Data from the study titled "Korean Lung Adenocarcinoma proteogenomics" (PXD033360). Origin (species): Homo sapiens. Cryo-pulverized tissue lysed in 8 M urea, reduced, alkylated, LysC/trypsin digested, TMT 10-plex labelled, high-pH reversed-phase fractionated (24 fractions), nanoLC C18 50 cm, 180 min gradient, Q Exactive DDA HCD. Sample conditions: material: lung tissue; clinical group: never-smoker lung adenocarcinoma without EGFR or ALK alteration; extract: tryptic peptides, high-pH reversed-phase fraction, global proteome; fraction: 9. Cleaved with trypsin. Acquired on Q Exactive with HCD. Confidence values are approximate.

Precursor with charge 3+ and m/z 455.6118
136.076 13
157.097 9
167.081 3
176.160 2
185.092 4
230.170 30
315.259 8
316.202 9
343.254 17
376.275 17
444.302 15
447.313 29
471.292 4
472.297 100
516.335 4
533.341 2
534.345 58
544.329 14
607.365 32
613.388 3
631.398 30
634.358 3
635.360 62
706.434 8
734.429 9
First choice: [TMT6plex]-LEYVPSAK[TMT6plex] (99%)
Modified residues: a TMT 6/10/11-plex tag on the N-terminus and a TMT 6/10/11-plex tag on K8 | Intensity explained: 95% | Cleavages seen: 7 of 7 | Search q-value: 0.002 | Taxon: Homo sapiens | Observed mass: 1363.814 Da | Specificity: one end was not made by the enzyme | Order not fixed by the main ion series: none
Peak identities: {"472.30": "b2", "635.36": "b3", "534.35": "y3", "607.37": "a3", "230.17": "tag ion", "631.40": "y4", "447.31": "y2", "376.28": "y1", "343.25": "b1", "444.30": "a2", "136.08": "imm Y", "734.43": "b4", "316.20": "y4++", "157.10": "int. PS-CO", "706.43": "a4", "315.26": "a1", "185.09": "int. PS", "516.34": "y3-H2O", "613.39": "y4-H2O", "167.08": "int. PS-H2O"}